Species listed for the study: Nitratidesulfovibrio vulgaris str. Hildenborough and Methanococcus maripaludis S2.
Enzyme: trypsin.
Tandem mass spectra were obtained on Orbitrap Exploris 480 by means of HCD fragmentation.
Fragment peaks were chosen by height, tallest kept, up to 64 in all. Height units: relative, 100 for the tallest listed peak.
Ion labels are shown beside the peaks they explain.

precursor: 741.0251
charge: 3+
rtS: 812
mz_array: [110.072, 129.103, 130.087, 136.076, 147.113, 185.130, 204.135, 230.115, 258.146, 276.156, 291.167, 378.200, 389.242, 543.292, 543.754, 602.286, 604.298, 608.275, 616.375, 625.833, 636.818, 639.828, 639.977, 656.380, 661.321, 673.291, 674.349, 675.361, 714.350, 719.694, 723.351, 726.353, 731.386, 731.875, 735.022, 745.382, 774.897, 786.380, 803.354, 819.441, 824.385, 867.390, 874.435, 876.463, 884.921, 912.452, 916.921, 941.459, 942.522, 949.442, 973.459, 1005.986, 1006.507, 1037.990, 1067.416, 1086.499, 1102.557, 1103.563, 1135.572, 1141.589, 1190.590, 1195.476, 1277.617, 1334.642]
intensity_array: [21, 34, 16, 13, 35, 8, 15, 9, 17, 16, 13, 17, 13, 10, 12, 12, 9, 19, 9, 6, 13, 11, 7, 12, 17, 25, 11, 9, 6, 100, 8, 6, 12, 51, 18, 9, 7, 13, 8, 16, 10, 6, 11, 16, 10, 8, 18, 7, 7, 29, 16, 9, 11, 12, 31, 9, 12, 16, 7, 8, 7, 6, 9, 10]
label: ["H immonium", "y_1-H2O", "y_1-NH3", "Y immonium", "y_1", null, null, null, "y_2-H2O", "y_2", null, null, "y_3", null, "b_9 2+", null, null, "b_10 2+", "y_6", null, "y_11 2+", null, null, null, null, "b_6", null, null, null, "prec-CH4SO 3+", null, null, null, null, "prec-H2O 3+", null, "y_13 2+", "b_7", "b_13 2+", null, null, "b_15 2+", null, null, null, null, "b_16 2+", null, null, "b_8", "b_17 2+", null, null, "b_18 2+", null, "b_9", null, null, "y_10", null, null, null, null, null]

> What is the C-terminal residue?
That is lysine (K).

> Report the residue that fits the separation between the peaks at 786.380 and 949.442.
The gap amounts to 163.062; the matching residue is tyrosine (Y) at residue mass 163.063.

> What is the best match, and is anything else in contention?
TREGNDLYHEM(ox)KDAGVLEK (0.99)
Apparently also in the isolation window: GRVTEIYGPESSGK [z=2] - y_2 (204.135), y_3 (291.167), y_4 (378.200), b_5 (543.292), y_6 (604.298), b_6 (656.380), y_7 (661.321), b_7 (819.441), y_8 (824.385), b_8 (876.463), b_10 (1102.557)